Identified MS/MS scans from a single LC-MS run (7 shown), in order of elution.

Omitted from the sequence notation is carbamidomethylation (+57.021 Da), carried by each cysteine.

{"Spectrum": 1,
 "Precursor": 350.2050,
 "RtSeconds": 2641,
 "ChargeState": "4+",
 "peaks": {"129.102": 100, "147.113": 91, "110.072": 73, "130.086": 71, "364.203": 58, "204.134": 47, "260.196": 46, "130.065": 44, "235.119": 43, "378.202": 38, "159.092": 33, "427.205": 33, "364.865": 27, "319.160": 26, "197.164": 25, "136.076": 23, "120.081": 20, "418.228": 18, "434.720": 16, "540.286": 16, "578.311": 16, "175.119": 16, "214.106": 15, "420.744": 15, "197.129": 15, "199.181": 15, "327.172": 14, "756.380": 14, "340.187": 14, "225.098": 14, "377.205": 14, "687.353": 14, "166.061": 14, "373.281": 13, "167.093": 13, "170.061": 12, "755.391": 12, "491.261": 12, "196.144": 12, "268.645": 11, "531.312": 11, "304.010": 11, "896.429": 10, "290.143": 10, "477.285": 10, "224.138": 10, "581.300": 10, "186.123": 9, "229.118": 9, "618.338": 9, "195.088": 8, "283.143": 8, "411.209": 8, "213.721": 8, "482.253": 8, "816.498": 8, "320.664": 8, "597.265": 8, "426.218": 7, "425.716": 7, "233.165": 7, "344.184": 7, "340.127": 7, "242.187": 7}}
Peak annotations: 147.113 is y1 +K; 260.196 is y2 +I; 373.281 is y3 +L; 816.498 is y6 +KEW; 477.285 is y7++ +H; 578.311 is y9++ +DS; 242.187 is b2 +KI; 581.300 is b5 +DSH; 129.102 is y1-H2O; 130.086 is y1-NH3; 340.187 is b3-NH3; 411.209 is b7-NH3++; 340.127 is int(DSH); 110.072 is imm. H; 159.092 is imm. W
Leading candidate: KIDSHKEWLIK at M+1
Est. probability: 99%
Next best: none found
Source protein: OmpA-like domain-containing protein (HCBAA847_1199, A0AAI8MMS6); Taxon: Helicobacter cinaedi; Order not fixed by the main ion series: K1-I2, D3-S4, K6-W8

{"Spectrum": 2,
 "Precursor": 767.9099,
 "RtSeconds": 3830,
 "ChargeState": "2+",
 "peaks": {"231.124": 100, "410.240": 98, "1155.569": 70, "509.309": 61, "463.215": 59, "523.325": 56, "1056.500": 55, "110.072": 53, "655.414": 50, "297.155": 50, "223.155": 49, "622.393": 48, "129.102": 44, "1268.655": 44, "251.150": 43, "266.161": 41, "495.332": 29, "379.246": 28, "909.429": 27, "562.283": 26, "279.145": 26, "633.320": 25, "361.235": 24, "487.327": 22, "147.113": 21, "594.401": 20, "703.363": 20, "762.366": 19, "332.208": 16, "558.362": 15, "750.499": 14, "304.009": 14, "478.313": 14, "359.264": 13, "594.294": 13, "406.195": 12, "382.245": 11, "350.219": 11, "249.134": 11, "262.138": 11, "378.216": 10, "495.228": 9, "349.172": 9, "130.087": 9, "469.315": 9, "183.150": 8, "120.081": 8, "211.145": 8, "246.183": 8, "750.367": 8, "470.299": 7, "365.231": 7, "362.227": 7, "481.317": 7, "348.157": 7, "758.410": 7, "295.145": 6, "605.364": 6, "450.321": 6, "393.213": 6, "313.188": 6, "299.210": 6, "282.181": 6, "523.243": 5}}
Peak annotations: 147.113 is y1 +K; 262.138 is y2 +D; 349.172 is y3 +S; 406.195 is y4 +G; 463.215 is y5 +G; 562.283 is y6 +V; 633.320 is y7 +A; 762.366 is y8 +E; 909.429 is y9 +F; 1056.500 is y10 +F; 1155.569 is y11 +V; 1268.655 is y12 +I; 703.363 is y13++ +H; 266.161 is b2 +KH; 379.246 is b3 +I; 478.313 is b4 +V; 129.102 is y1-H2O; 130.087 is y1-NH3; 249.134 is b2-NH3; 361.235 is b3-H2O; 450.321 is a4; 758.410 is precursor-H2O++; 348.157 is int(FEA); 350.219 is int(HIV); 495.228 is int(FFEA); 110.072 is imm. H; 120.081 is imm. F
Leading candidate: KHIVFFEAVGGSDK at M+1
Est. probability: 99%
Next best: none found
Order not fixed by the main ion series: none

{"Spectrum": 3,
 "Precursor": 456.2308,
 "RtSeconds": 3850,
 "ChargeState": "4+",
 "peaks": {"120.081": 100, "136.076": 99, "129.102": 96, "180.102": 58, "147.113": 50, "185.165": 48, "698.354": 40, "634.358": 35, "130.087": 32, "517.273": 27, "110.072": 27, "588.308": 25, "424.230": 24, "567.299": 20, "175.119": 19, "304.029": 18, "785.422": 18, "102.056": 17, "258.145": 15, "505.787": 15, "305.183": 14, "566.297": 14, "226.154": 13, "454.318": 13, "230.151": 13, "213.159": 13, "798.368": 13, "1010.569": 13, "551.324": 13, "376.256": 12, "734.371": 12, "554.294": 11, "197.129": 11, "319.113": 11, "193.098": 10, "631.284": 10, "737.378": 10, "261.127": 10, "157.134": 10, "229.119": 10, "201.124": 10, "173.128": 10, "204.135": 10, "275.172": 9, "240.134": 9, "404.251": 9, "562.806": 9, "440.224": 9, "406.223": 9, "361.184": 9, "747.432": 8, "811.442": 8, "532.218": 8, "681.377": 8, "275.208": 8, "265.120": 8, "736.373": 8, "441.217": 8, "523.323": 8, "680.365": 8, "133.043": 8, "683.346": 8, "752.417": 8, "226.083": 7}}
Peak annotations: 147.113 is y1 +K; 275.208 is y2 +K; 376.256 is y3 +T; 523.323 is y4 +F; 785.422 is y6 +DF; 1010.569 is y8 +PK; 505.787 is y8++; 562.806 is y9++ +N; 737.378 is y12++ +GYE; 261.127 is b2 +IM[+15.9949]; 129.102 is y1-H2O; 130.087 is y1-NH3; 554.294 is y9-NH3++; 197.129 is b2-CH4SO; 102.056 is imm. E; 120.081 is imm. F; 136.076 is imm. Y
Leading candidate: IM[+15.9949]SGYENPKDFFTKK at M+1
Est. probability: 99%
Next best: none found
Source protein: Phosphoenolpyruvate synthase (ppsA, A0AAI8QG50); Taxon: Helicobacter cinaedi; Order not fixed by the main ion series: I1-M2, G4-E6, P8-K9, D10-F11

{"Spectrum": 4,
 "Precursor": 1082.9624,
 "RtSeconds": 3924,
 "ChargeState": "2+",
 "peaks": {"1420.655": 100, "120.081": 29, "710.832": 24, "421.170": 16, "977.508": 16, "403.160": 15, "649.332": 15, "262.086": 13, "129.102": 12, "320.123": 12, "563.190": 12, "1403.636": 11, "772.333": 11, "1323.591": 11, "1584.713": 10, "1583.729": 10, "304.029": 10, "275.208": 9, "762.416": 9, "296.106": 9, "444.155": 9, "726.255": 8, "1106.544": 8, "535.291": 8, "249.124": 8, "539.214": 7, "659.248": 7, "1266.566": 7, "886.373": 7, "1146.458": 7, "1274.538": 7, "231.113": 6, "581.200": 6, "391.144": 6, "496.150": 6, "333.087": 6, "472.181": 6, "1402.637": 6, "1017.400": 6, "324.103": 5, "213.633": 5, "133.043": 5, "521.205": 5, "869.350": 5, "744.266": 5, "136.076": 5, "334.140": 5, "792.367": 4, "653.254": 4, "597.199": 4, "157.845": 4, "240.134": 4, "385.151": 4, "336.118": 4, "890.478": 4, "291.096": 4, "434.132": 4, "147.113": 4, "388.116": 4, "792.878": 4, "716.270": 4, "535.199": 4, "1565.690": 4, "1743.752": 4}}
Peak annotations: 147.113 is y1 +K; 275.208 is y2 +K; 535.291 is y4 +ME; 649.332 is y5 +N; 762.416 is y6 +I; 890.478 is y7 +Q; 977.508 is y8 +S; 1106.544 is y9 +E; 1266.566 is y10 +C; 1323.591 is y11 +G; 1420.655 is y12 +P; 710.832 is y12++; 1583.729 is y13 +Y; 792.367 is y13++; 1743.752 is y14 +C; 320.123 is b3 +GDF; 421.170 is b4 +T; 581.200 is b5 +C; 744.266 is b6 +Y; 129.102 is y1-H2O; 1402.637 is y12-H2O; 1403.636 is y12-NH3; 1565.690 is y13-H2O; 403.160 is b4-H2O; 563.190 is b5-H2O; 726.255 is b6-H2O; 716.270 is a6; 231.113 is int(FT-H2O); 249.124 is int(FT); 262.086 is int(TC); 296.106 is int(CY-CO); 324.103 is int(CY); 434.132 is int(GCES); 444.155 is int(PGCE); 659.248 is int(PGCESQ); 120.081 is imm. F; 133.043 is imm. C(cam); 136.076 is imm. Y
Leading candidate: GDFTCYPGCESQINMEKK at M+1
Est. probability: 99%
Next best: none found
Source protein: DJ-1 family protein (HCBAA847_1032, A0AAI8MM67); Taxon: Helicobacter cinaedi; Order not fixed by the main ion series: G1-F3, M15-E16

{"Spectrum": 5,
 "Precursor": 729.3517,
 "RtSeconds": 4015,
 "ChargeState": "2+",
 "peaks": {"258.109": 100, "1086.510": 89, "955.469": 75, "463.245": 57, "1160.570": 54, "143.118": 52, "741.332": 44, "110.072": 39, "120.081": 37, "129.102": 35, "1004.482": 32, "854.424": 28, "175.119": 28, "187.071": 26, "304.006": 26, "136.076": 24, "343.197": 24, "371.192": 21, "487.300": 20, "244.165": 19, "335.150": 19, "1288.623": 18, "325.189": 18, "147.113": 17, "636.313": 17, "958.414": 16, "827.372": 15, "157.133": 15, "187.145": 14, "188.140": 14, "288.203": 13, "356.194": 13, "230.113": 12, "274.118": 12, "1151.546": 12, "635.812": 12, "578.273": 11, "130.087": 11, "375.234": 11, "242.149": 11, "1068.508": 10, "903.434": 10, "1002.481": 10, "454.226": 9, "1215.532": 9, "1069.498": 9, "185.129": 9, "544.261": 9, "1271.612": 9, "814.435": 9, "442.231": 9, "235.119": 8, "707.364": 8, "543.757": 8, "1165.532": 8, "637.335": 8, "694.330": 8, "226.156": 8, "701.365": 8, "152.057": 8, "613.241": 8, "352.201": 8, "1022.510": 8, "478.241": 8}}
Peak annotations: 147.113 is y1 +K; 463.245 is y3 +CR; 578.273 is y4 +D; 741.332 is y5 +Y; 854.424 is y6 +I; 955.469 is y7 +T; 478.241 is y7++; 1086.510 is y8 +M; 543.757 is y8++; 635.812 is y10++ +AI; 187.071 is b2 +AD; 258.109 is b3 +A; 371.192 is b4 +I; 129.102 is y1-H2O; 130.087 is y1-NH3; 1068.508 is y8-H2O; 230.113 is a3; 343.197 is a4; 157.133 is int(AI-CO); 185.129 is int(AI); 136.076 is imm. Y; 544.261 is y8++ isotope; 636.313 is y10++ isotope
Leading candidate: ADAIMTIYDCRK at M+1
Est. probability: 99%
Next best: none found
Order not fixed by the main ion series: A1-D2, C10-R11

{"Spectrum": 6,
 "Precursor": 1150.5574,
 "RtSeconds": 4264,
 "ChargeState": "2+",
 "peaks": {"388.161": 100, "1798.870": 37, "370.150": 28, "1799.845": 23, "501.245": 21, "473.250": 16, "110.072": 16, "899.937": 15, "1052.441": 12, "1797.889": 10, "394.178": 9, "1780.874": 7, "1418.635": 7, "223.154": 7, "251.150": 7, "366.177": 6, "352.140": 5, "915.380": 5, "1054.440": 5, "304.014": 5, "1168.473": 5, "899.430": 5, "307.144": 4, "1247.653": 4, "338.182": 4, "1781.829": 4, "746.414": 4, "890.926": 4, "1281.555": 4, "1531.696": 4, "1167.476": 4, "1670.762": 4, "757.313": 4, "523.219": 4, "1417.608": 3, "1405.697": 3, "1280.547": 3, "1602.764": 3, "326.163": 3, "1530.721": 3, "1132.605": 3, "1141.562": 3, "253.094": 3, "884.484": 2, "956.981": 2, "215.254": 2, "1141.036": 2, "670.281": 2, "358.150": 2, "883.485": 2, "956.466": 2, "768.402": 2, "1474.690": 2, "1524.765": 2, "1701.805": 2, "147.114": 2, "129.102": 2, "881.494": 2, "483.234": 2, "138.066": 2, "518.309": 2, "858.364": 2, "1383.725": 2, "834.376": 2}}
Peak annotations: 147.114 is y1 +K; 307.144 is y2 +C; 394.178 is y3 +S; 523.219 is y4 +E; 670.281 is y5 +F; 757.313 is y6 +S; 858.364 is y7 +T; 915.380 is y8 +G; 1052.441 is y9 +H; 1167.476 is y10 +D; 1280.547 is y11 +L; 1417.608 is y12 +H; 1530.721 is y13 +L; 1797.889 is y16 +PVA; 899.430 is y16++; 388.161 is b3 +YSH; 501.245 is b4 +I; 768.402 is b7 +PVA; 881.494 is b8 +L; 1383.725 is b12; 129.102 is y1-H2O; 890.926 is y16-NH3++; 370.150 is b3-H2O; 483.234 is b4-H2O; 473.250 is a4; 1141.036 is precursor-NH3++; 223.154 is int(HI-CO); 251.150 is int(HI); 253.094 is int(DH); 338.182 is int(SHI); 366.177 is int(HLD); 518.309 is int(PVALH); 110.072 is imm. H; 899.937 is y16++ isotope; 1168.473 is y10 isotope; 1281.555 is y11 isotope
Leading candidate: YSHIPVALHLDHGTSFESCK at M+2
Est. probability: 99%
Next best: none found
Source protein: Fructose-1,6-bisphosphate aldolase, class II (fba, A0ABN0BAG8); Taxon: Helicobacter cinaedi; Order not fixed by the main ion series: Y1-H3, P5-A7

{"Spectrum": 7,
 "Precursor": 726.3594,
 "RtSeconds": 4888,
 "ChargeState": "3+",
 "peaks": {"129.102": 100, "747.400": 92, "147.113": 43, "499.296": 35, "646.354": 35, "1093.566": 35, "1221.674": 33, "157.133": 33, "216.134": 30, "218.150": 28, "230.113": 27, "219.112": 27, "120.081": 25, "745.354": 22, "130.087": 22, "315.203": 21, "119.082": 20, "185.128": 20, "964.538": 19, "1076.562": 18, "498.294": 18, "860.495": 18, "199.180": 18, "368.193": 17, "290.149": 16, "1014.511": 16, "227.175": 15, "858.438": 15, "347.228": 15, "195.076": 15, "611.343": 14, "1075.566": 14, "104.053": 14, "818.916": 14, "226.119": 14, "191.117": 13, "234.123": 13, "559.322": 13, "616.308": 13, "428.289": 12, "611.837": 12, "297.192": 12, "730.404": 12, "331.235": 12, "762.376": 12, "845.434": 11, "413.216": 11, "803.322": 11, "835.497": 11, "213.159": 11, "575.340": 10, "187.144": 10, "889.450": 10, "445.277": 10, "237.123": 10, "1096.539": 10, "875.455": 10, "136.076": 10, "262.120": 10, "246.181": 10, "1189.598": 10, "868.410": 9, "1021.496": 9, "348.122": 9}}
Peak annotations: 147.113 is y1 +K; 246.181 is y2 +V; 445.277 is y4 +AQ; 559.322 is y5 +N; 646.354 is y6 +S; 747.400 is y7 +T; 860.495 is y8 +I; 1076.562 is y10 +DT; 185.128 is b2 +AL; 413.216 is b5 +GGN; 868.410 is b9; 129.102 is y1-H2O; 130.087 is y1-NH3; 1189.598 is y11-H2O; 157.133 is a2; 348.122 is int(TMD); 104.053 is imm. M
Leading candidate: ALGGNPQTETMDTITSNAQVK at M+1
Est. probability: 99%
Next best: none found
Source protein: DHHA1 domain protein (HCBAA847_1699, A0AAI8MP92); Taxon: Helicobacter cinaedi; Order not fixed by the main ion series: A1-L2, G3-N5, P6-E9, T10-M11, D12-T13, A18-Q19

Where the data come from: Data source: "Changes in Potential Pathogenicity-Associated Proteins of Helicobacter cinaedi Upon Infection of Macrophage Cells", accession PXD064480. Species of origin: Helicobacter cinaedi CCUG 18818 = ATCC BAA-847. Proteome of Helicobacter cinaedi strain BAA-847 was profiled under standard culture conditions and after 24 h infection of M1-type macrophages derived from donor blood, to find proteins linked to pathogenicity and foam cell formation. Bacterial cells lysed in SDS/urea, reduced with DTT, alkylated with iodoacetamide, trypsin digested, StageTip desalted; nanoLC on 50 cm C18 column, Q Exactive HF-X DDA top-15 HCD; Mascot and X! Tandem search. Conditions of this sample: strain: ATCC BAA-847. The protease used was trypsin.